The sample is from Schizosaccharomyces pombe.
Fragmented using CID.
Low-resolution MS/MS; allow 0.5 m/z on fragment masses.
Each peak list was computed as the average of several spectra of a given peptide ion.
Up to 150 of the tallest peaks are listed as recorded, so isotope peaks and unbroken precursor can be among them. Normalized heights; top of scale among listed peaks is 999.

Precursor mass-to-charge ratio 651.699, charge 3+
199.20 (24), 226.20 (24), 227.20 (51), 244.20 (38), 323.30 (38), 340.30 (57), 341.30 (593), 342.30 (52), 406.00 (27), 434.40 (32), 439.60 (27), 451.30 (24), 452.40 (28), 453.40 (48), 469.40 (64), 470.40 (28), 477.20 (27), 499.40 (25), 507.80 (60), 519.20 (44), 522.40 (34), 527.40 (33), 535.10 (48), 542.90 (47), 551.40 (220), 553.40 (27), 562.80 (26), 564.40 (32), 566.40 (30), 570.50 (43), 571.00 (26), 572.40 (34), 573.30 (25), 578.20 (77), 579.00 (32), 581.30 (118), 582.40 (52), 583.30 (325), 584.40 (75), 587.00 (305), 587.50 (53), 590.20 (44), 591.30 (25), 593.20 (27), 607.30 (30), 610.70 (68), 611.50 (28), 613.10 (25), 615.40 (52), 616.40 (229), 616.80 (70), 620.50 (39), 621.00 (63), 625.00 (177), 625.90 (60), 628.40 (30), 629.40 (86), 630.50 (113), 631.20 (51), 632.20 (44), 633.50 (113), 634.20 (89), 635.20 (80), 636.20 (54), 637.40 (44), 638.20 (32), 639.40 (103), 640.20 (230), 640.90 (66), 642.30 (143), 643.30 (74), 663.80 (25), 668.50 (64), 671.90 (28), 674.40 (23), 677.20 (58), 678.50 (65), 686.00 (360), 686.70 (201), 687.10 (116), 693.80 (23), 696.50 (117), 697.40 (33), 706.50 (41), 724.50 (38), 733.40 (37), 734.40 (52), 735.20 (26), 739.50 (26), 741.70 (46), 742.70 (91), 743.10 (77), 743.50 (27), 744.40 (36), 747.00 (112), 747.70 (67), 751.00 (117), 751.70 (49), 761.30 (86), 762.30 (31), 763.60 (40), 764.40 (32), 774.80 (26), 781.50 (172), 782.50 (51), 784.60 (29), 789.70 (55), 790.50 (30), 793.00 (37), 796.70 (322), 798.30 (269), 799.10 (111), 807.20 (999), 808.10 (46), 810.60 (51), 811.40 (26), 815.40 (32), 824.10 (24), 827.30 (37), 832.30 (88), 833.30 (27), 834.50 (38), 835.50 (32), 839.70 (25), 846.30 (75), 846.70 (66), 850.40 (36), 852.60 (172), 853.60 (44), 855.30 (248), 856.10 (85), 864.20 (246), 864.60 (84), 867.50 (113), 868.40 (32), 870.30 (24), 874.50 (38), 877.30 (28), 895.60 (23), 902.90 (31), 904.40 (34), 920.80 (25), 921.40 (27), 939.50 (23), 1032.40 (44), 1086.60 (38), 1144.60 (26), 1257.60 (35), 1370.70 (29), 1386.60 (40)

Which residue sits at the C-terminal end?
Lysine, written K.

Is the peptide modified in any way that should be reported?
Yes. To report: oxidation on M10.

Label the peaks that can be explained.
y2 +PK: 244.20
y3 +P: 341.30
y4 +Q: 469.40
y5 +N: 583.30
y6 +I: 696.50
y8 +GN: 867.50
y9++ +M[Oxidation]: 507.80
y10++ +S: 551.40
y11++ +A: 587.00
y14++ +QSL: 751.00
y16++ +LL: 864.20
b3 +ILL: 340.30
b4 +L: 453.40
b5 +Q: 581.30
b6 +S: 668.50
b7 +L: 781.50
b8 +A: 852.60
b10 +SM[Oxidation]: 1086.60
b12++ +GN: 629.40
b13 +I: 1370.70
b13++: 686.00
b15++ +NQ: 807.20
a2: 199.20
b5 isotope: 582.40
y5 isotope: 584.40
y6 isotope: 697.40
b7 isotope: 782.50
b8 isotope: 853.60
y8 isotope: 868.40

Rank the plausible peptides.
* ILLLQSLASM[Oxidation]GNINQPPK | 0.99

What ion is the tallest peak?
m/z 807.20, ion b15++, the first 15 residues (ILLLQSLASMGNINQ), charge 2+.

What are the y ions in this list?
y2, y3, y4, y5, y6, y8, y9, y10, y11, y14 and y16.

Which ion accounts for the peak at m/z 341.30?
Identity of m/z 341.30: y3 - the last 3 residues (PPK), charge 1+.

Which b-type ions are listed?
b3, b4, b5, b6, b7, b8, b10, b12, b13 and b15.